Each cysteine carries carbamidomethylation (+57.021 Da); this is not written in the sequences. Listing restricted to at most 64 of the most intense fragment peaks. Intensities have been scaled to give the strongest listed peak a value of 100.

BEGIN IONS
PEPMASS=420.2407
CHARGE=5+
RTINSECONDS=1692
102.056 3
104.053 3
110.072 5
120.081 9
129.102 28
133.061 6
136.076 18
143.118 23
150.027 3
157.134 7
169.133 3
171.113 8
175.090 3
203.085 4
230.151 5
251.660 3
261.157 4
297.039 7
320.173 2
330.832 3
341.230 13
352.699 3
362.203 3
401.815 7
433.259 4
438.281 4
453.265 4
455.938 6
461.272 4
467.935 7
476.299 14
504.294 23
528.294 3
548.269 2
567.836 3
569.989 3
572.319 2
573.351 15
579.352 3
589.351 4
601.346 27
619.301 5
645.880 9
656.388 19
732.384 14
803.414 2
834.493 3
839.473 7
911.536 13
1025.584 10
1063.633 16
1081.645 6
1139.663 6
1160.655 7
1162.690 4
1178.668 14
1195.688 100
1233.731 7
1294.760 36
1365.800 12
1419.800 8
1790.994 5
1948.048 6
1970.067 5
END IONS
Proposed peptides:
#1 ALRYPMAVGLNKGHKVTKN (very strong, 99%)
Formula: C93H157N29O24S | Error: -0.3 ppm | Bond coverage: 12 of 18 | Taxon: Homo sapiens
Marked peaks: 104.053 is immonium M | 110.072 is immonium H | 133.061 is y1 | 136.076 is immonium Y | 143.118 is AV-CO internal | 157.134 is a2 | 171.113 is AV internal | 175.090 is MA-CO internal | 203.085 is MA internal | 230.151 is TK internal | 261.157 is y2 | 320.173 is RY internal | 341.230 is b3 | 362.203 is y3 | 433.259 is LRY internal | 455.938 is y13(3+) | 461.272 is y4 | 476.299 is a4 | 504.294 is b4 | 528.294 is b10-NH3(2+) | 548.269 is RYPM internal | 573.351 is a5 | 589.351 is y11-H2O(2+) | 601.346 is b5 | 732.384 is b6 | 803.414 is b7 | 911.536 is y8 | 1025.584 is y9 | 1178.668 is y11-NH3 | 1195.688 is y11 | 1294.760 is y12 | 1365.800 is y13

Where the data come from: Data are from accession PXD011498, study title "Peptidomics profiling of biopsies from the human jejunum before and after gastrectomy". Biological source: Homo sapiens. The study asks whether the peptide hormone content of the human jejunum changes after total gastrectomy, which could explain the raised plasma GLP-1 and PYY seen after surgery. Jejunal biopsies taken at surgery were compared with endoscopic biopsies from the same site after surgery, using intact-peptide LC-MS/MS. Conditions of this sample: material: jejunum biopsy tissue; extract: peptides, guanidine HCl homogenate, acetonitrile precipitation, HLB solid phase extraction, reduced and alkylated. The peptides were not produced by a protease digestion step. These spectra were measured on Q Exactive.